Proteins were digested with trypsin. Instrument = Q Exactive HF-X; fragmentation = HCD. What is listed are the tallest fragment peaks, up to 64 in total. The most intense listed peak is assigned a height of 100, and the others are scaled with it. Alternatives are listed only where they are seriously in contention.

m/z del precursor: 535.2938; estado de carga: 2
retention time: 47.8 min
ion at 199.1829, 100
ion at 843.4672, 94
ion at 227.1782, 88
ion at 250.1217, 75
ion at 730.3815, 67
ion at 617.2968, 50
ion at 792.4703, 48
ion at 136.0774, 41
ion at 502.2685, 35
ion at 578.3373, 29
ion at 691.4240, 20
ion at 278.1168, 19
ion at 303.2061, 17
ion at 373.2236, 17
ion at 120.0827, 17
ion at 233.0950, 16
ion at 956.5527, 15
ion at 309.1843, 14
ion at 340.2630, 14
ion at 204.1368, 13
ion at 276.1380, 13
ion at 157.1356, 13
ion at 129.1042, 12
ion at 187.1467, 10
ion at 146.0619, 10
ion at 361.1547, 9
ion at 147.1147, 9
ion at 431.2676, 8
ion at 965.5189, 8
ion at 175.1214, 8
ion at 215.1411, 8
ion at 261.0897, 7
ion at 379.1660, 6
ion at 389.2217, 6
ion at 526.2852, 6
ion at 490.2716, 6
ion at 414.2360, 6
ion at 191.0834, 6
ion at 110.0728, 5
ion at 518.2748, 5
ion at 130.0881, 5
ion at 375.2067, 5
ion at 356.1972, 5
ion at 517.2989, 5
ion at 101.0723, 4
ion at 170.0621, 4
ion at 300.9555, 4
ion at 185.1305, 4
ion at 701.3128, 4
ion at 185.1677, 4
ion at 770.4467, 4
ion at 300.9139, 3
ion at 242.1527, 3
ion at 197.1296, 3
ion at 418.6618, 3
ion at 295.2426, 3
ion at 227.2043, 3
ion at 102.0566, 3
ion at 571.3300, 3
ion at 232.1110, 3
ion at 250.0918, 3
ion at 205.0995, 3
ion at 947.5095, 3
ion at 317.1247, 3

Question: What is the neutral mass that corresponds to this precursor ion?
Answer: 1068.573 Da. Working: subtract the proton mass 1.00728 from the m/z, then multiply by 2.

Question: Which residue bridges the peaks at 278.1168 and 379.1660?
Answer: The gap is 101.0492, which matches threonine (T), residue mass 101.0477.

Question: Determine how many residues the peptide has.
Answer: Its length is 9 residues.

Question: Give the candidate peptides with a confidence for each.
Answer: NYTIFQVGK
Assignment confidence: 0.99

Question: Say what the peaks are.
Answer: imm. Q (101.07); imm. F (120.08); y1-H2O (129.10); y1-NH3 (130.09); imm. Y (136.08); y1 (147.11); y2 (204.14); a2 (250.12); b2-NH3 (261.09); b2 (278.12); y3 (303.21); b3-H2O (361.15); FQV internal (375.21); b3 (379.17); IFQ internal (389.22); y4-NH3 (414.24); y4 (431.27); TIFQ internal (490.27); prec-H2O^2 (526.29); y5 (578.34); y6 (691.42); y7 (792.47)
Likely co-fragmented peptide: ILILDEPTR (2+), giving y1 (175.12); b2 (227.18); b3 (340.26); y3 (373.22); y4 (502.27); y5 (617.30); y6 (730.38); y7 (843.47); y8 (956.55)